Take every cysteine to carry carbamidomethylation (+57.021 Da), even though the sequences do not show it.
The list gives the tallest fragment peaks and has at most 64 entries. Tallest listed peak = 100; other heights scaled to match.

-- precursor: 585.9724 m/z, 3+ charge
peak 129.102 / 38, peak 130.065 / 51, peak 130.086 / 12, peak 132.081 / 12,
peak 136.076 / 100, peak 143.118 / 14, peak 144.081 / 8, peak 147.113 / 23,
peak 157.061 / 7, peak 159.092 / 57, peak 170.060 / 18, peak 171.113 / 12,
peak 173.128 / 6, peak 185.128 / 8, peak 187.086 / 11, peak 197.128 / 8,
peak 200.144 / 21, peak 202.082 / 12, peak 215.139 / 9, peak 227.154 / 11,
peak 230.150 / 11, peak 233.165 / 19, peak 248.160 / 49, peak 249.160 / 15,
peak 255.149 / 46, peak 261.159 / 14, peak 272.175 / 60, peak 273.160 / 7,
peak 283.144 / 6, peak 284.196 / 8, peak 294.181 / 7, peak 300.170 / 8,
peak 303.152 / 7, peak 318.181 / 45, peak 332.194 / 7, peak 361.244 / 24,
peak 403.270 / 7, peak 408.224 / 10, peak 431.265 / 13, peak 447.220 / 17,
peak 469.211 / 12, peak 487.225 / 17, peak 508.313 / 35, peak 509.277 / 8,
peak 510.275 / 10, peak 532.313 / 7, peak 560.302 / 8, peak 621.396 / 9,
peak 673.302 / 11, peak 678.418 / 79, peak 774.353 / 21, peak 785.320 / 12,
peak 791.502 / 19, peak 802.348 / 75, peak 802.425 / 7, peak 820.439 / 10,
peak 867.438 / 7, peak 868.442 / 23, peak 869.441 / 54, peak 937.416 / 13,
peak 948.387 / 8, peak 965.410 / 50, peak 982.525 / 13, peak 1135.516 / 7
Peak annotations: 136.08 [Imm-Y]; 678.42 [y6+]; 802.35 [b6+]; 159.09 [Imm-W]; 965.41 [b7+]; 248.16 [y2+]; 318.18 [int. GIF]; 129.10 [y1-H2O+]; 508.31 [y4+]; 361.24 [y3+]; 147.11 [y1+]; 774.35 [a6+]; 233.17 [int. IF-CO]; 791.50 [y7+]; 487.23 [b4+]; 143.12 [int. LG-CO]; 261.16 [int. IF]; 431.27 [int. LGIF]; 937.42 [a7+]; 171.11 [int. LG]; 202.08 [b2+]; 469.21 [b4-H2O+]; 785.32 [b6-NH3+]; 130.09 [y1-NH3+]; 673.30 [b5+]; 230.15 [y2-H2O+]; 215.14 [int. IT]; 621.40 [y5+]; 284.20 [int. LGI]; 197.13 [int. IT-H2O]; 948.39 [b7-NH3+]; 1135.52 [b9+]
Proposed peptide: SNERWEYLGIFITK
Assignment confidence: 0.99
Other candidates: none close
Modifications: none | Formula: C82H122N20O23 | Monoisotopic mass: 1754.8992 Da | Error: -2.2 ppm | Share of listed intensity explained: 63% | Bond coverage: 11 of 13 | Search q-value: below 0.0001 | Organism: Aliivibrio salmonicida | Precursor neutral mass: 1754.895 Da | Order not fixed by the main ion series: S1-N2, E3-R4

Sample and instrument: The sample originates from Aliivibrio salmonicida LFI1238. Conditions of this sample: strain: LFI1238; medium: minimal medium with 1% beta-chitin as sole carbon source; time: mid-exponential phase. Proteolysis was carried out with trypsin. Acquisition details: instrument Q Exactive, fragmentation HCD.